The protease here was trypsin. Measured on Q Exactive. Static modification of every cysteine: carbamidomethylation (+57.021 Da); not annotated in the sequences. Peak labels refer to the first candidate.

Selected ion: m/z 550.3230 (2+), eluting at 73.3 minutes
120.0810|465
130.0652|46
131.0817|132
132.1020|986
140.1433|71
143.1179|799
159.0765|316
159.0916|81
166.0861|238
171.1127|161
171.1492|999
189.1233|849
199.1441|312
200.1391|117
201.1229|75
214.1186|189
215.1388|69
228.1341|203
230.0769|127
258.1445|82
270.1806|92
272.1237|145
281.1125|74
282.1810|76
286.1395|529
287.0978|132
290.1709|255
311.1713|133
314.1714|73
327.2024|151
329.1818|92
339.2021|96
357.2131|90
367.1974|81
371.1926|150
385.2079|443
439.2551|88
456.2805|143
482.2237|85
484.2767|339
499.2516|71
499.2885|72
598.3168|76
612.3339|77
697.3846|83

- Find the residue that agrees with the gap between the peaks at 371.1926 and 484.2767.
  Observed 113.0841, residue mass 113.0841, matched to leucine or isoleucine (L/I).

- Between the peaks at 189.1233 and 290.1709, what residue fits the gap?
  A difference of 101.0476 is observed; it matches threonine (T), residue mass 101.0477.

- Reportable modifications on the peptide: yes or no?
  None to report.

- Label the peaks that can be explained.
    131.0817 int TG-CO
  132.1020 y1
  159.0765 int TG
  171.1127 y2-H2O
  171.1492 a2
  189.1233 y2
  199.1441 b2
  200.1391 int NL-CO
  214.1186 int VN
  215.1388 int LT
  228.1341 int NL
  270.1806 int GLV
  272.1237 int VDG
  286.1395 int DGL
  290.1709 y3
  311.1713 int NLT-H2O
  314.1714 b3
  327.2024 int LVN
  329.1818 int NLT
  371.1926 b4
  385.2079 int VDGL
  456.2805 a5
  484.2767 b5
  499.2885 y5-H2O
  697.3846 b7

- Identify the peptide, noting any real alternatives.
  VVDGLVNLTGL [0.99]

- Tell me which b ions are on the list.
  b2, b3, b4, b5 and b7.

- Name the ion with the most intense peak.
  The ion a2 accounts for m/z 171.1492: the first 2 residues (VV), charge 1+, minus CO.